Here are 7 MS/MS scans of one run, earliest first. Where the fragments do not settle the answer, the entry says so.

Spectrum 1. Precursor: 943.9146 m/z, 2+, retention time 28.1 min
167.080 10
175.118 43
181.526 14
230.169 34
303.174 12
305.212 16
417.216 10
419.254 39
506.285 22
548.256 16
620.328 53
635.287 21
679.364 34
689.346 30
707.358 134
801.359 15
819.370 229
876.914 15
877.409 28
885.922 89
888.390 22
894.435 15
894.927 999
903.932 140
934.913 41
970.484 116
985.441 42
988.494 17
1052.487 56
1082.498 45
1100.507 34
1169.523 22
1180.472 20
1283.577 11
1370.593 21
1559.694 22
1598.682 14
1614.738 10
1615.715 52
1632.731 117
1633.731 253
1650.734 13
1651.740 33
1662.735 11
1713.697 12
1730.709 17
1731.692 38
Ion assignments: 175.12 (y1 +R), 303.17 (y2 +Q), 417.22 (y3 +N), 548.26 (y4 +M), 635.29 (y5 +S), 819.37 (y7 +PS), 1180.47 (y10 +PPS[Phospho]), 419.25 (b1 +[TMTpro]-N), 506.29 (b2 +S), 620.33 (b3 +N), 707.36 (b4 +S), 801.36 (y7-18), 888.39 (y8-98), 985.44 (y9-98), 1082.50 (y10-98), 1169.52 (y11-98), 1283.58 (y12-98), 1370.59 (y13-98), 689.35 (b4-18), 970.48 (b7-98), 1614.74 (b13-98), 679.36 (a4), 894.93 (precursor-98^2), 934.91 (precursor-18^2), 305.21 (whole tag)
Sequence: [TMTpro]-NSNSPPS[Phospho]PSSMNQR (95%) or [TMTpro]-NSNSPPSPS[Phospho]SMNQR (5%)
Formula: C66[13C]7H121N22[15N]2O30PS
Calculated monoisotopic mass: 1885.8314 Da
Bond coverage: 10 of 13
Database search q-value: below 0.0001
Species: Homo sapiens
Observed mass: 1885.815 Da
Order not fixed by the main ion series: P5-S7, P8-S9

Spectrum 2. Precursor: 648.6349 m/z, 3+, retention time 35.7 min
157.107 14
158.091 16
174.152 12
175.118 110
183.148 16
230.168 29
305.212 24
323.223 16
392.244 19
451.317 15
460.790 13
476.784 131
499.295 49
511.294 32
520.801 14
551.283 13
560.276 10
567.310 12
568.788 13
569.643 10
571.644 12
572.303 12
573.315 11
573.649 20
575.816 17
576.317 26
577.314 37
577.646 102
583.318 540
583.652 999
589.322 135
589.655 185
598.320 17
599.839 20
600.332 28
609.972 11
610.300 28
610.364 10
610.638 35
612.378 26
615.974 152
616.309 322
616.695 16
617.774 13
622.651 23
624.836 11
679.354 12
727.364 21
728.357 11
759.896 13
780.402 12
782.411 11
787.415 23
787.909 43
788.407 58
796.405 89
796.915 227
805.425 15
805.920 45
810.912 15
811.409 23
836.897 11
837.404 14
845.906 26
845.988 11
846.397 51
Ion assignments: 175.12 (y1 +R), 499.30 (y4 +PIN), 612.38 (y5 +L), 476.78 (y8^2 +PSR), 392.24 (b1 +[TMTpro]-S), 157.11 (y1-18), 158.09 (y1-17), 551.28 (y9-18^2), 575.82 (y10-98^2), 511.29 (b2-18), 598.32 (b3-98), 727.36 (b4-98), 617.77 (b8-98^2), 615.97 (precursor-98^3), 305.21 (whole tag), 616.31 (precursor-98^3 M+1)
Sequence: [TMTpro]-SHS[Phospho]ES[Phospho]PSRLPINR (90%) or [TMTpro]-S[Phospho]HSES[Phospho]PSRLPINR (5%)
Formula: C69[13C]7H129N23[15N]2O30P2
Calculated monoisotopic mass: 1942.8988 Da
Bond coverage: 5 of 12
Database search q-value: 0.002
Observed mass: 1942.883 Da
Order not fixed by the main ion series: H2-S5, P6-R8, P10-N12

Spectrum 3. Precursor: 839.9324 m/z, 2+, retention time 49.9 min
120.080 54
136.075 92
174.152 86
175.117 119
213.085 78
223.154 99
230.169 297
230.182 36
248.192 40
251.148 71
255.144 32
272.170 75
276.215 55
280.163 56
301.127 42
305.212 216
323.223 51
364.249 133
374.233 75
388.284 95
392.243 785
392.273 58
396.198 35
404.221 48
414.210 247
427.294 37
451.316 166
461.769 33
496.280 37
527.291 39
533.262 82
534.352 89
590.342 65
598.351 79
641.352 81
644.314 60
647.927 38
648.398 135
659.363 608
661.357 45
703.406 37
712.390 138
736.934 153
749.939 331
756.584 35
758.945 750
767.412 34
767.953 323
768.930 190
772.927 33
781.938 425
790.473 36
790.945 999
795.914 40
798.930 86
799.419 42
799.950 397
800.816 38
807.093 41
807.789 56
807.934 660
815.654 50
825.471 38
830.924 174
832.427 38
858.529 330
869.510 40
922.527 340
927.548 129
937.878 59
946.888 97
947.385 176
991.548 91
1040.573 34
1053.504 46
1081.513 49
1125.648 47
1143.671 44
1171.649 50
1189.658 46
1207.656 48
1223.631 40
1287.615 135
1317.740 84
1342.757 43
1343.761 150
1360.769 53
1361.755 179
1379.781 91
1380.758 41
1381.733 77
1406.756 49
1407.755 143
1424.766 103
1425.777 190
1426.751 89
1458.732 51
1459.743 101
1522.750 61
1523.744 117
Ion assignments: 451.32 (y1 +K[TMTpro]), 598.35 (y2 +M[Oxidation]), 712.39 (y3 +N), 825.47 (y4 +L), 922.53 (y5 +P), 461.77 (y5^2), 1287.62 (y8 +PTS[Phospho]), 644.31 (y8^2), 392.24 (b1 +[TMTpro]-S), 590.34 (b3 +PT), 1081.51 (b7), 534.35 (y2-64), 648.40 (y3-64), 858.53 (y5-64), 991.55 (y6-98), 496.28 (y6-98^2), 1223.63 (y8-64), 659.36 (b4-98), 364.25 (a1), 790.95 (precursor-98^2), 807.93 (precursor-64^2), 830.92 (precursor-18^2), 305.21 (whole tag)
Sequence: [TMTpro]-SPTS[Phospho]PLNM[Oxidation]K[TMTpro] (99%)
Formula: C57[13C]14H122N13[15N]4O24PS
Calculated monoisotopic mass: 1677.8658 Da
Bond coverage: 7 of 8
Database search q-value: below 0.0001
Observed mass: 1677.850 Da
Order not fixed by the main ion series: P2-T3

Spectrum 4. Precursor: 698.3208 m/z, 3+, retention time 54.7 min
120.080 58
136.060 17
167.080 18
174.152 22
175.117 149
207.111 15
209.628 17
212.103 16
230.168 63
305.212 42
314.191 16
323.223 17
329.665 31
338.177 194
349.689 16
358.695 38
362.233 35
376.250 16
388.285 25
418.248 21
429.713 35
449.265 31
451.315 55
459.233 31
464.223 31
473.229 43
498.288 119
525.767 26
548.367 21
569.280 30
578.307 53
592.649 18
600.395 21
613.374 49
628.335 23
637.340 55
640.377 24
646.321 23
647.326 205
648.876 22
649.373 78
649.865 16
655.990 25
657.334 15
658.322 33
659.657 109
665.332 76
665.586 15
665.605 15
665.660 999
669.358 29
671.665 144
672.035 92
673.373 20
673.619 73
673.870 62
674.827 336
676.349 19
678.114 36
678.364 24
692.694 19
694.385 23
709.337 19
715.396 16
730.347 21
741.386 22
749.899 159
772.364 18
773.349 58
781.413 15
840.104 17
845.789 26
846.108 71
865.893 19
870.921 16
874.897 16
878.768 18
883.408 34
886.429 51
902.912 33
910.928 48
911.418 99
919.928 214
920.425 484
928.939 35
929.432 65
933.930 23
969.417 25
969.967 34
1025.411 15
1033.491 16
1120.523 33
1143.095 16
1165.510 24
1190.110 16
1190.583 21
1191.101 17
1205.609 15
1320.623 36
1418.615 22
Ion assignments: 175.12 (y1 +R), 418.25 (y3 +SR), 209.63 (y3^2), 338.18 (y5^2 +QE), 525.77 (y8^2 +FLD), 569.28 (y9^2 +S), 674.83 (y11^2 +PN), 362.23 (b1 +[TMTpro]-G), 449.27 (b2 +S), 578.31 (b3 +E), 1418.62 (b10), 314.19 (y2-17), 657.33 (y5-18), 658.32 (y5-17), 329.67 (y5-17^2), 772.36 (y6-18), 773.35 (y6-17), 886.43 (y7-17), 1033.49 (y8-17), 1120.52 (y9-17), 709.34 (y12-98^2), 647.33 (b4-98), 1025.41 (b7-18), 1205.61 (b9-98), 1320.62 (b10-98), 910.93 (b14-98^2), 665.66 (precursor-98^3), 212.10 (int. PN), 120.08 (immonium F), 305.21 (whole tag)
Sequence: [TMTpro]-GSES[Phospho]PNSFLDQESRR (99%)
Formula: C77[13C]7H135N24[15N]2O34P
Calculated monoisotopic mass: 2091.9547 Da
Bond coverage: 9 of 14
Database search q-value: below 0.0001
Observed mass: 2091.941 Da
Order not fixed by the main ion series: P5-N6, F8-D10, Q11-E12, S13-R14

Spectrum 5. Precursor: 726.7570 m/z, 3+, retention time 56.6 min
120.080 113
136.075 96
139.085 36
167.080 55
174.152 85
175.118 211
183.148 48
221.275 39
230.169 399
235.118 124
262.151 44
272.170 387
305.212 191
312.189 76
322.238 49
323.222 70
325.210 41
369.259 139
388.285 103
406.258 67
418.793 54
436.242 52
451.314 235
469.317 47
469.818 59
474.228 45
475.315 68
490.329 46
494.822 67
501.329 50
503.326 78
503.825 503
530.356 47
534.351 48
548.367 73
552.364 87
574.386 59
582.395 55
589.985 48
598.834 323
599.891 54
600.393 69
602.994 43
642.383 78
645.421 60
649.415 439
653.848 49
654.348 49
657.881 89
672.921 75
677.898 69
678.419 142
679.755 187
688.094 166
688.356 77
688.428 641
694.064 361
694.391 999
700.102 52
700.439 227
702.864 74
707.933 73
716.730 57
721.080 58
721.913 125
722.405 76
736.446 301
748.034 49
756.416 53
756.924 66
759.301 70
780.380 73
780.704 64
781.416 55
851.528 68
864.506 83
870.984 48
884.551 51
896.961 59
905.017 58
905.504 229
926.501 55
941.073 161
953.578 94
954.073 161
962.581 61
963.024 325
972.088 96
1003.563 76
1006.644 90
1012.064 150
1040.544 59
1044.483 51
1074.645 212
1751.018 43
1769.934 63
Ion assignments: 451.31 (y1 +K[TMTpro]), 552.36 (y2 +T), 649.42 (y3 +P), 325.21 (y3^2), 736.45 (y4 +S), 864.51 (y5 +Q), 1074.65 (y7 +PL), 369.26 (b1^2 +[TMTpro]-K[TMTpro]), 418.79 (b2^2 +V), 469.32 (b3^2 +T), 657.88 (b6^2 +S[Phospho]PL), 721.91 (b7^2 +Q), 534.35 (y2-18), 1006.64 (b4-98), 503.83 (b4-98^2), 672.92 (b7-98^2), 756.42 (b8-18^2), 756.92 (b8-17^2), 721.08 (precursor-17^3), 305.21 (whole tag)
Sequence: [TMTpro]-K[TMTpro]VTS[Phospho]PLQSPTK[TMTpro] (99%)
Formula: C76[13C]21H168N17[15N]6O29P
Calculated monoisotopic mass: 2177.2643 Da
Bond coverage: 9 of 10
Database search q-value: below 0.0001
Observed mass: 2177.249 Da
Order not fixed by the main ion series: P5-L6

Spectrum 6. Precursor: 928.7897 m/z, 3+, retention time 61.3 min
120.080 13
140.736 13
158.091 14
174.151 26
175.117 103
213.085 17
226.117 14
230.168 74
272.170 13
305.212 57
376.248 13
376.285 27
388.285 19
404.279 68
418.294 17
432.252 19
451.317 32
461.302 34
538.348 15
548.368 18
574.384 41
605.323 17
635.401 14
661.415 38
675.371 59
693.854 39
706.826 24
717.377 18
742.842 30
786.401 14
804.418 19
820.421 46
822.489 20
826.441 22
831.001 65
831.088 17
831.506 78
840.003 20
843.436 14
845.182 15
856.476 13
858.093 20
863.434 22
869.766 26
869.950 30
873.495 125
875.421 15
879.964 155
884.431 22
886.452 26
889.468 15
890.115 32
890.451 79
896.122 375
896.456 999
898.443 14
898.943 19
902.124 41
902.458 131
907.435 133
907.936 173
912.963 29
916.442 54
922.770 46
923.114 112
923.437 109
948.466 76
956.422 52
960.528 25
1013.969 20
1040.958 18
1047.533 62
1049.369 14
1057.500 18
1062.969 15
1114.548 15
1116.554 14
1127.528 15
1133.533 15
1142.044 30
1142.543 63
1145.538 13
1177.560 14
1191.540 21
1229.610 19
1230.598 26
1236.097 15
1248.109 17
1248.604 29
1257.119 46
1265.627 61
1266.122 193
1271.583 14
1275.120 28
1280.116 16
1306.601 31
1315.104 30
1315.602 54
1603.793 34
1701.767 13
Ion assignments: 175.12 (y1 +R), 432.25 (y4 +GSI), 675.37 (y7 +GSV), 804.42 (y8 +E), 948.47 (y10 +GS), 1047.53 (y11 +V), 742.84 (y14^2 +RNS[Phospho]), 956.42 (y19^2), 404.28 (b1 +[TMTpro]-V), 461.30 (b2 +G), 574.38 (b3 +L), 661.42 (b4 +S), 873.50 (b6 +PD), 960.53 (b7 +S), 158.09 (y1-17), 786.40 (y8-18), 1116.55 (y12-98), 1230.60 (y13-98), 693.85 (y14-98^2), 907.44 (y19-98^2), 1142.04 (y24-98^2), 820.42 (b14-98^2), 869.95 (b15-98^2), 376.29 (a1), 896.12 (precursor-98^3), 922.77 (precursor-18^3), 923.11 (precursor-17^3), 226.12 (int. PAG), 305.21 (whole tag), 896.46 (precursor-98^3 M+1), 907.94 (y19-98^2 M+1), 1142.54 (y24-98^2 M+1)
Sequence: [TMTpro]-VGLSPDSPAGDRNS[Phospho]VGSEGSVGSIR (90%)
Formula: C105[13C]7H188N33[15N]2O45P
Calculated monoisotopic mass: 2783.3412 Da
Bond coverage: 13 of 24
Observed mass: 2783.347 Da
Order not fixed by the main ion series: P5-D6, P8-D11, R12-S14, G16-S17, G19-V21, G22-I24

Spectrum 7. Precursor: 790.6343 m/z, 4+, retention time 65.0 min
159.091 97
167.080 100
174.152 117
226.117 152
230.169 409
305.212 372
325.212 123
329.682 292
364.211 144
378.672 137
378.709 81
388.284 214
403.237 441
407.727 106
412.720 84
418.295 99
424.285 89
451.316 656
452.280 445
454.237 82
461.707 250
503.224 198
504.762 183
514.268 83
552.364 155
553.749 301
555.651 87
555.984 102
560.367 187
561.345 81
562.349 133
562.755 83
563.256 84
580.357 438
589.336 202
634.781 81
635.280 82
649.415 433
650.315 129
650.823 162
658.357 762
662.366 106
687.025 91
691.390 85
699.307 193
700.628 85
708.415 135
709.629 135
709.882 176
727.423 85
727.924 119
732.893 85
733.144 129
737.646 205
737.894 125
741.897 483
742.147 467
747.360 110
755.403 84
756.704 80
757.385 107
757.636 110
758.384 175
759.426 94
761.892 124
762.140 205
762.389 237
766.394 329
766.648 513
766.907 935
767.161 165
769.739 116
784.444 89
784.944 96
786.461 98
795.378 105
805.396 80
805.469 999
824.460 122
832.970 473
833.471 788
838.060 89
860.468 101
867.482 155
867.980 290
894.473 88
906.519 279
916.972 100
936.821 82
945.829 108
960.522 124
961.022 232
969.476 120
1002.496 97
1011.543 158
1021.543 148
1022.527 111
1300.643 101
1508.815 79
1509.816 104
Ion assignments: 451.32 (y1 +K[TMTpro]), 580.36 (y2 +E), 708.42 (y3 +Q), 805.47 (y4 +P), 403.24 (y4^2), 906.52 (y5 +T), 1021.54 (y6 +D), 727.42 (y7^2 +K[TMTpro]), 784.44 (y8^2 +N), 832.97 (y9^2 +P), 555.65 (y9^3), 452.28 (b1 +[TMTpro]-F), 589.34 (b2 +H), 378.67 (b3^2 +S[Phospho]), 562.35 (y2-18), 691.39 (y3-17), 824.46 (y9-17^2), 867.48 (y10-98^2), 960.52 (y11-98^2), 658.36 (b3-98), 329.68 (b3-98^2), 755.40 (b4-98), 461.71 (b5-18^2), 562.76 (b7-18^2), 699.31 (b9-98^2), 424.29 (a1), 561.35 (a2), 759.43 (int. PNK[TMTpro]D), 860.47 (int. PNK[TMTpro]DT), 159.09 (immonium W), 305.21 (whole tag), 555.98 (y9^3 M+1), 563.26 (b7-18^2 M+1), 727.92 (y7^2 M+1), 784.94 (y8^2 M+1), 833.47 (y9^2 M+1), 867.98 (y10-98^2 M+1), 961.02 (y11-98^2 M+1)
Sequence: [TMTpro]-FHS[Phospho]PSTTWS[Phospho]PNK[TMTpro]DTPQEK[TMTpro] (55%) or [TMTpro]-FHS[Phospho]PS[Phospho]TTWSPNK[TMTpro]DTPQEK[TMTpro] (40%)
Species: Homo sapiens
Observed mass: 3158.508 Da

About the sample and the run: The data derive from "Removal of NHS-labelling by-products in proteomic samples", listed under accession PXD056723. The study covers Homo sapiens and Bos taurus. The sample: strain: Expi293; material: cell line tryptic peptides; treatment: pooled quench conditions; extract: phosphopeptide enriched (Zr IMAC); pooled channels: Tris, hydroxylamine, methylamine quench. Digested with trypsin. Recorded with HCD fragmentation (instrument: Orbitrap Ascend).